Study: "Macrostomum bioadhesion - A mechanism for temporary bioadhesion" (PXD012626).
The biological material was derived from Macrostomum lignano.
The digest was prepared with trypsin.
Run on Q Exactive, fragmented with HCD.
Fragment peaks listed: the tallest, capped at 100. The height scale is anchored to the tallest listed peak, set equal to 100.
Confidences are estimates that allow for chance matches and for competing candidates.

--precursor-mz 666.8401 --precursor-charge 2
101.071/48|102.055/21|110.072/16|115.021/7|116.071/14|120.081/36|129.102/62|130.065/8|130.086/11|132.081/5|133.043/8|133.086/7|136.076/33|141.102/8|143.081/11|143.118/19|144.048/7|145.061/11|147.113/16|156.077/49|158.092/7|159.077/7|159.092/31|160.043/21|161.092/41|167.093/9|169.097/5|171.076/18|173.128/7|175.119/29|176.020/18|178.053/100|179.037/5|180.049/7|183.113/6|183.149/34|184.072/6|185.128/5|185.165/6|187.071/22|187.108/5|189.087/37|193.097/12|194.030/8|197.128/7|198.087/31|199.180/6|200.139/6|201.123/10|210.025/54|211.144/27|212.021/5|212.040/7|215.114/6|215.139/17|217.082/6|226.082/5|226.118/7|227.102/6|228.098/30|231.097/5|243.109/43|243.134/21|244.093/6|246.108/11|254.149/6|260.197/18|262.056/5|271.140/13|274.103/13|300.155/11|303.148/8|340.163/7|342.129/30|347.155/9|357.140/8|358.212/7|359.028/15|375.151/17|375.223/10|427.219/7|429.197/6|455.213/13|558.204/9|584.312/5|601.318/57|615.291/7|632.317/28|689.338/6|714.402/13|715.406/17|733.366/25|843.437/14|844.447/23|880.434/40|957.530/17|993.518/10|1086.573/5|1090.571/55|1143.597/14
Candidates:
- [Carbamidomethyl]-ANPLFTPSC[Carbamidomethyl]IR - more likely than not
Precursor neutral mass: 1331.666 Da
Labelled peaks: y1 = 175.12; y5 = 632.32; y6 = 733.37; y7 = 880.43; y8 = 993.52; y9 = 1090.57; b2 = 243.11; b3 = 340.16; y1-NH3 = 158.09; y5-NH3 = 615.29; b2-NH3 = 226.08; a1 = 101.07; a2 = 215.11; internal-PLF = 358.21; immonium F = 120.08; immonium C(cam) = 133.04